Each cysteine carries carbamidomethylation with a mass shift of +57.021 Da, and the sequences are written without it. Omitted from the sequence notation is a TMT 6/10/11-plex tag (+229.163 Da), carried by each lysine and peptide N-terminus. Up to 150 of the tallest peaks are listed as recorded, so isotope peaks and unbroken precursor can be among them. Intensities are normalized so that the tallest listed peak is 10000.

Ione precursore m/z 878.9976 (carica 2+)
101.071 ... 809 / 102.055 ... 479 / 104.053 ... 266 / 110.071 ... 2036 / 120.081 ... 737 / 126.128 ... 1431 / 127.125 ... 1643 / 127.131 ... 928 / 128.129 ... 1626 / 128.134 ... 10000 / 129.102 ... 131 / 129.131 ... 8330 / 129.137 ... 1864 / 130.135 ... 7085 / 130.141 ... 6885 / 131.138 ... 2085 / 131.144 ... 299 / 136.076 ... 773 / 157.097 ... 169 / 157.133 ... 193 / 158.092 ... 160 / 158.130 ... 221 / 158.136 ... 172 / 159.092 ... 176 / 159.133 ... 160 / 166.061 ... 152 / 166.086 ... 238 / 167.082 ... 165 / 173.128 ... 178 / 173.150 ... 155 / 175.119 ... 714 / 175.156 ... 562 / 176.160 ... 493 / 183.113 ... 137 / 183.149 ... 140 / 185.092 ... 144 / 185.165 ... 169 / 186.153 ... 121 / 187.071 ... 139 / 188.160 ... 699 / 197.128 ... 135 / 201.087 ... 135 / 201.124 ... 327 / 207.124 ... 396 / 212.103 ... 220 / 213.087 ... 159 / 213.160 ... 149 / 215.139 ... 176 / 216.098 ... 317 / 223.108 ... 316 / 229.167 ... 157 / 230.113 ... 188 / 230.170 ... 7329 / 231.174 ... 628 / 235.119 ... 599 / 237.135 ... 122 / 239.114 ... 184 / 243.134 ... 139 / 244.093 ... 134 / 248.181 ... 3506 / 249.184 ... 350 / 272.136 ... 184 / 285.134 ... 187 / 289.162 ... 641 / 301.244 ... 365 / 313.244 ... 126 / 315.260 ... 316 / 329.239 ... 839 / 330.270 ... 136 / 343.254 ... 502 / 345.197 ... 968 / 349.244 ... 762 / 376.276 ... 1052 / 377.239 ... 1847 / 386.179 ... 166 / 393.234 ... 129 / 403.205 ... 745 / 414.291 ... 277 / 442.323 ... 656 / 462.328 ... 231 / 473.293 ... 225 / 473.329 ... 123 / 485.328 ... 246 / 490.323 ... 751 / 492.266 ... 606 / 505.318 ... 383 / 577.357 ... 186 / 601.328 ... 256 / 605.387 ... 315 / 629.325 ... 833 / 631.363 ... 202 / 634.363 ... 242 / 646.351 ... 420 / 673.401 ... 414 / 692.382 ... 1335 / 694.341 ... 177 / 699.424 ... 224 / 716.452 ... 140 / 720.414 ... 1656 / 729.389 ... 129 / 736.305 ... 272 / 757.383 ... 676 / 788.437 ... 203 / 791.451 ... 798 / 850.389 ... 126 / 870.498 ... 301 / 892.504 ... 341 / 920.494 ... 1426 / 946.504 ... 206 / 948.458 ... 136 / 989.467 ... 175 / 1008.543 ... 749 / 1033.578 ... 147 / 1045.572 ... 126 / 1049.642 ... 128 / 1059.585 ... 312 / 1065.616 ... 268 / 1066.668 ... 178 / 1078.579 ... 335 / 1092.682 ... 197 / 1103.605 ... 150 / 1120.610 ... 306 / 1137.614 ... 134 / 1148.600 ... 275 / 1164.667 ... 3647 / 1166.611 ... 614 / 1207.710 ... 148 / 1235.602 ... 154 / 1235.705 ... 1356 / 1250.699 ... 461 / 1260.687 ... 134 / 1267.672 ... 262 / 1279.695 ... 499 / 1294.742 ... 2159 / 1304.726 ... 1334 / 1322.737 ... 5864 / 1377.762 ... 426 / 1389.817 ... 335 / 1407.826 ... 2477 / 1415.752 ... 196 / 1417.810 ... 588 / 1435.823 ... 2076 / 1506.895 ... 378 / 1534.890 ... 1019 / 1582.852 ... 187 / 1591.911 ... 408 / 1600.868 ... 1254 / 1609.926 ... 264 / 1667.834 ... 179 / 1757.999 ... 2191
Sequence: FISDKDASIVGF (confidence 0.99)
Chemical formula: C76[13C]8H131N15[15N]2O23
Mass error: -0.4 ppm
Share of listed intensity explained: 64%
Cleavages seen: 11 of 11
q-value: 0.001
Observed mass: 1755.981 Da
Order not shown by the fragments: none
Peak assignments: 120.08 immonium F | 126.13 tag reporter | 127.13 tag reporter | 127.13 tag reporter | 128.13 tag reporter | 128.13 tag reporter | 129.13 tag reporter | 129.14 tag reporter | 130.14 tag reporter | 130.14 tag reporter | 131.14 tag reporter | 131.14 tag reporter | 166.09 y(1) | 223.11 y(2) | 230.17 whole tag | 231.17 whole tag M+1 | 349.24 a(1) | 377.24 b(1) | 462.33 a(2) | 490.32 b(2) | 577.36 b(3) | 631.36 internal-KDAS | 692.38 b(4) | 1049.64 b(5) | 1065.62 y(8) | 1164.67 b(6) | 1207.71 a(7) | 1235.71 b(7) | 1267.67 y(10) | 1294.74 a(8) | 1304.73 b(8)-H2O | 1322.74 b(8) | 1407.83 a(9) | 1417.81 b(9)-H2O | 1435.82 b(9) | 1506.90 a(10) | 1534.89 b(10) | 1591.91 b(11)

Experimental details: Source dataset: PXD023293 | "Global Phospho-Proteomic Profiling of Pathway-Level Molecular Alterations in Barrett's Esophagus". Source organism: Homo sapiens. Experimental condition: material: esophageal biopsy; multiplexed: Barrett's esophagus, paired adjacent normal and non-Barrett's control biopsies. Peptides were generated by digestion with trypsin. MS instrument: Q Exactive HF-X. Where isotope peaks gave a fragment's charge, it was converted to its singly charged m/z.